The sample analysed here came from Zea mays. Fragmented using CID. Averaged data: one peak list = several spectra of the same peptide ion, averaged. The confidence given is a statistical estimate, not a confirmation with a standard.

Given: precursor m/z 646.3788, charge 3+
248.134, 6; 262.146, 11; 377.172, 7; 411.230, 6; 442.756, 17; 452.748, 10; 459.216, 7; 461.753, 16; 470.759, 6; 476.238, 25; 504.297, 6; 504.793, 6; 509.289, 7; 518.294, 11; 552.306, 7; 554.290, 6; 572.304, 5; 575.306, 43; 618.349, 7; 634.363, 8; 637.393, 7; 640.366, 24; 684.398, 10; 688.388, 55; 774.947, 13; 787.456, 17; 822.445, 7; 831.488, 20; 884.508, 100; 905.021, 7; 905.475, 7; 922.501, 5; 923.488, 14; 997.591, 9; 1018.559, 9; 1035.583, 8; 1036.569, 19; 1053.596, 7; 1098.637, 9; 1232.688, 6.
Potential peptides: {"QFLSILHTIPVIVVDSR": "near certain, 99%"}
Calculated mass: 1936.1146 Da; Bond coverage: 13 of 16; Stretches of unproven order: S16-R17
Matched peaks:
262.146 y2
377.172 y3
575.306 y5
688.388 y6
787.456 y7
884.508 y8
442.756 y8²⁺
997.591 y9
1098.637 y10
618.349 y11²⁺
774.947 y14²⁺
831.488 y15²⁺
905.021 y16²⁺
476.238 b4
470.759 b8²⁺
1053.596 b9
459.216 b4-NH3
572.304 b5-NH3
684.398 b6-H2O
822.445 b7-NH3
411.230 b7-H2O²⁺
922.501 b8-H2O
923.488 b8-NH3
461.753 b8-H2O²⁺
1035.583 b9-H2O
1036.569 b9-NH3
518.294 b9-H2O²⁺
1232.688 b11-NH3
248.134 a2
640.366 prec-H2O³⁺